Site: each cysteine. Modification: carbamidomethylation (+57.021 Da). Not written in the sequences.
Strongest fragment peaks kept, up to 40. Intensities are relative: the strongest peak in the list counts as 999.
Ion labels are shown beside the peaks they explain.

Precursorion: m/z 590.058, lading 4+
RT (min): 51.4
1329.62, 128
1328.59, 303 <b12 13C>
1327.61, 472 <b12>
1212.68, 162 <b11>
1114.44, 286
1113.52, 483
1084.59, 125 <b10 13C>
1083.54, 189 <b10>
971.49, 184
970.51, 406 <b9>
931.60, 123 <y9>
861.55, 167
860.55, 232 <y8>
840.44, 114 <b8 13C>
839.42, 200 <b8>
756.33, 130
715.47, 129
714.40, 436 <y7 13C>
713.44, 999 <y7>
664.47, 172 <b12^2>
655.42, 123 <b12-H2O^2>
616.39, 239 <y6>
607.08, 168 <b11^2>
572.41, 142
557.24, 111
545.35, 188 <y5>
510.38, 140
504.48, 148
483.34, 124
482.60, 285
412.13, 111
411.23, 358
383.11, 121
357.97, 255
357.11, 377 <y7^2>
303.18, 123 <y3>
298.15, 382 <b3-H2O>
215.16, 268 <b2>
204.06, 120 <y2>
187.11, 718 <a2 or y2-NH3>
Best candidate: TLTSVHEAMLEDVAFPAEIVGK (0.99)
Modified residues: none | Matched intensity: 67% | Bond coverage: 13 of 21 | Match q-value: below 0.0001 | Order not shown by the fragments: T1-L2, T3-A8, E18-I19, G21-K22

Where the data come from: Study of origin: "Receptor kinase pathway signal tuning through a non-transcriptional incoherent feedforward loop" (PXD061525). Sample origin: Arabidopsis thaliana. The proteins had been digested by trypsin. Analysis was carried out on Orbitrap Fusion. The fragment scans are low resolution (about ±0.5 m/z).